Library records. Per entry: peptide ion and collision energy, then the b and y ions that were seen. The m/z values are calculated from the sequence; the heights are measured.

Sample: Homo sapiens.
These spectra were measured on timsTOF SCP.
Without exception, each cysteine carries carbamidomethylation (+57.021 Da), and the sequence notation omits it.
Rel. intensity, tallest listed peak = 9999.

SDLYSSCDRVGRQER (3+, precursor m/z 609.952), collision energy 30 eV
  203.066 → 9208 b2
  316.150 → 9604 b3
  323.175 → 9076 y5++
  372.709 → 9340 y6++
  432.220 → 7236 y3
  450.760 → 8944 y7++
  631.805 → 9999 y10++
  675.321 → 9340 y11++
  744.411 → 6445 y6
  756.852 → 6445 y12++
  762.847 → 5527 b13++
  813.394 → 7895 y13++
  870.908 → 7763 y14++

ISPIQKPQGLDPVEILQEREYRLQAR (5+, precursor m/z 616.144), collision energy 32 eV
  246.156 → 5414 y2
  298.176 → 4480 b3
  374.215 → 4687 y3
  403.735 → 4270 y6++
  411.260 → 4167 b4
  487.299 → 9374 y4
  546.307 → 6039 y8++
  589.332 → 1979 b11++
  808.456 → 6352 b15++
  852.463 → 9999 y13++
  950.524 → 3020 y15++

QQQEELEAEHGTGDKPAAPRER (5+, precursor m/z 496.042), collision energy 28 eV
  257.124 → 1409 b2
  304.162 → 1337 y2
  314.680 → 2004 y5++
  350.198 → 1409 y6++
  385.183 → 2052 b3
  398.725 → 9999 y7++
  462.772 → 8280 y8++
  514.226 → 1456 b4
  548.797 → 1360 y10++
  557.315 → 2029 y4
  599.320 → 2148 y11++
  627.831 → 3244 y12++
  628.353 → 2959 y5
  643.268 → 1981 b5
  696.361 → 1694 y13++
  699.390 → 1146 y6
  756.352 → 954 b6
  760.882 → 2052 y14++
  796.400 → 1074 y15++
  796.442 → 2697 y7
  860.922 → 1146 y16++
  924.537 → 1146 y8

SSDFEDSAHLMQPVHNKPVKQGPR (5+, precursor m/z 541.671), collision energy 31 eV
  290.098 → 4958 b3
  293.177 → 5039 y5++
  329.193 → 4545 y3
  457.252 → 4379 y4
  512.307 → 8842 y9++
  545.228 → 7519 b10++
  566.209 → 3222 b5
  580.836 → 8344 y10++
  585.347 → 4379 y5
  630.370 → 9999 y11++
  678.897 → 5537 y12++
  684.415 → 1983 y6
  768.268 → 3471 b7
  781.468 → 7685 y7
  808.446 → 2727 y14++
  841.367 → 744 b15++
  909.563 → 6611 y8
  933.518 → 2148 y16++
  962.436 → 5288 b17++
  1012.552 → 6445 y18++
  1023.606 → 1074 y9
  1060.497 → 4379 b19++
  1160.665 → 1736 y10

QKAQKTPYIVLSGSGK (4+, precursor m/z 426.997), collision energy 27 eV
  291.166 → 3806 y3
  328.198 → 6284 b3
  343.203 → 6284 b6++
  348.188 → 7167 y4
  391.730 → 7255 b7++
  435.220 → 9999 y5
  473.261 → 4956 b8++
  548.304 → 7963 y6
  647.372 → 3008 y7
  685.399 → 3361 b6
  782.452 → 7343 b7
  945.515 → 2212 b8